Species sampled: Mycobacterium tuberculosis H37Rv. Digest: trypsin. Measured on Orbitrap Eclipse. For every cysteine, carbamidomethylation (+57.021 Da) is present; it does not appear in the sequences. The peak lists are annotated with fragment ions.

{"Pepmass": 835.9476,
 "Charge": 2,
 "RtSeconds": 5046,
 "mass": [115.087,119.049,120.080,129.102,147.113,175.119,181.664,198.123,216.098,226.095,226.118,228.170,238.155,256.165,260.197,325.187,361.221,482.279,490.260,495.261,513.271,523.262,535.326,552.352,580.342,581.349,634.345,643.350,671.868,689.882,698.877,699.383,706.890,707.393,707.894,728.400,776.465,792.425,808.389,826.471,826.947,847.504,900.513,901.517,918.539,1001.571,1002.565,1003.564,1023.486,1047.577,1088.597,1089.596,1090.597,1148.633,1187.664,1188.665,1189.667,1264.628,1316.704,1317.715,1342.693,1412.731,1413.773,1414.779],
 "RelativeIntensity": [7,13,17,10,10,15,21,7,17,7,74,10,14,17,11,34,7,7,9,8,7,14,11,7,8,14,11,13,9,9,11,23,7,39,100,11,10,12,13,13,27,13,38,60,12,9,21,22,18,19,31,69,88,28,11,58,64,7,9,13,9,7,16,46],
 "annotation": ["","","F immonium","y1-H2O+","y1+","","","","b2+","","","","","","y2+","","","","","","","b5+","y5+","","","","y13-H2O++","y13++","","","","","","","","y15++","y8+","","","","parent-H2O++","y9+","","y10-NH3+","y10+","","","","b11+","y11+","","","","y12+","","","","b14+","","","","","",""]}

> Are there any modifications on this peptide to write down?
No reportable modification.

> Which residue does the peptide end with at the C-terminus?
Lysine, i.e. K.

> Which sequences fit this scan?
TNLGHTEAAAGIAGFIK
Probability correct: 0.99

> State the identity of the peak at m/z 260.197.
The ion observed at m/z 260.197 is y2+. It represents the last 2 residues (IK), charge 1+.

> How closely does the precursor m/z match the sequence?
Calculated m/z: 835.9467; error: +1.1 ppm.